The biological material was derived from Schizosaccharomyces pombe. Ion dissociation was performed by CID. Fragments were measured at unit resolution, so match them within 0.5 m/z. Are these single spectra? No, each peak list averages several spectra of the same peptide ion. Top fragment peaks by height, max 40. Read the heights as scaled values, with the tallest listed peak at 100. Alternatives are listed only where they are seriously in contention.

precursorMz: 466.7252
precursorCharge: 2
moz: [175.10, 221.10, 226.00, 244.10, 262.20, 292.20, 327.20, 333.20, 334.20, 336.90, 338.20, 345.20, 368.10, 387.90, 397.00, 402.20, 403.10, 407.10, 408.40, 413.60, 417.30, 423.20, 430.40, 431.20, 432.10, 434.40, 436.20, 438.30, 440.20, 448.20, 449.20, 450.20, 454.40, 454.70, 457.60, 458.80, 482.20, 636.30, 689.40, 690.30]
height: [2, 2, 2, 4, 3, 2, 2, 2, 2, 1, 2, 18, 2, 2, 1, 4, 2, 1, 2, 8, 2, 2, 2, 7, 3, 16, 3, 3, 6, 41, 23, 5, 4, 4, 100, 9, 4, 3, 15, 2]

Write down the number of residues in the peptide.
The peptide has 9 residues.

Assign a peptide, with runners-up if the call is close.
QDPGTTASR
Probability: 99%

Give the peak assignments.
262.20 → y2 +SR
333.20 → y3 +A
434.40 → y4 +T
689.40 → y7 +PGT
345.20 → y7 2+
244.10 → b2 +QD
482.20 → b5-NH3
457.60 → precursor-H2O 2+
690.30 → y7 13C

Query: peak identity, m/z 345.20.
The peak at m/z 345.20 belongs to y7 2+, i.e. the last 7 residues (PGTTASR), charge 2+.

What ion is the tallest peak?
The signal at m/z 457.60 is annotated precursor-H2O 2+: the whole peptide after loss of water.

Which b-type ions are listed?
b2.